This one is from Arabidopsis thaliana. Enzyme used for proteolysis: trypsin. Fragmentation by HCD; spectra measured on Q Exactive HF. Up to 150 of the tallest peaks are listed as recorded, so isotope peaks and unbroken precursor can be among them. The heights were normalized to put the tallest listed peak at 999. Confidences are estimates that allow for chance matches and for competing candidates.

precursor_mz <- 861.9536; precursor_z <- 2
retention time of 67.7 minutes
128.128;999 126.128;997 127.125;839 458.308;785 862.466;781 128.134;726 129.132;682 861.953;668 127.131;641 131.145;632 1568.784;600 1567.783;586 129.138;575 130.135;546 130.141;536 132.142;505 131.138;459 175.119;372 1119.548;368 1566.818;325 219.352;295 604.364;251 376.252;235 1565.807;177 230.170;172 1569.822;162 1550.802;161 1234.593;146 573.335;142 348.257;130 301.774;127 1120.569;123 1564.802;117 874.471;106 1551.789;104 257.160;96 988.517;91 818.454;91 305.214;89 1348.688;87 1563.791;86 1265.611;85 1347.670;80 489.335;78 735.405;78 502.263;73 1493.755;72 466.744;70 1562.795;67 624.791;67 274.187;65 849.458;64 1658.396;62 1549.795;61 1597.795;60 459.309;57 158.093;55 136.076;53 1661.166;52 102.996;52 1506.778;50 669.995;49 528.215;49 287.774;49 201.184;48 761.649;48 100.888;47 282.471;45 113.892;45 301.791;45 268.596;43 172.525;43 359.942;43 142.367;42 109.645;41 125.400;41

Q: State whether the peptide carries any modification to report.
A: Yes, namely a TMTpro tag on the N-terminus.

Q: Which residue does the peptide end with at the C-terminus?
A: That is arginine (R).

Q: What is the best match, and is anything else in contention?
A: [TMTpro]-ALDMNTAEDAIVR, confident

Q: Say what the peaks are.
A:
- reporter, 128.13
- reporter, 126.13
- reporter, 127.13
- y4, 458.31
- reporter, 128.13
- reporter, 129.13
- precursor²⁺, 861.95
- reporter, 127.13
- reporter, 131.15
- reporter, 129.14
- reporter, 130.14
- reporter, 130.14
- reporter, 132.14
- reporter, 131.14
- y1, 175.12
- y10, 1119.55
- b3, 604.36
- b1, 376.25
- y11, 1234.59
- y5, 573.34
- a1, 348.26
- y8, 874.47
- y2-NH3, 257.16
- y9, 988.52
- tag ion, 305.21
- b9, 1265.61
- y12, 1347.67
- b2, 489.34
- b4, 735.41
- y2, 274.19
- b5, 849.46
- y4 M+1, 459.31
- y1-NH3, 158.09

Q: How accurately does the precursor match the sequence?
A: The m/z calculates to 861.9544, so the error is -0.9 ppm.

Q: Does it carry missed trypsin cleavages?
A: No site was missed.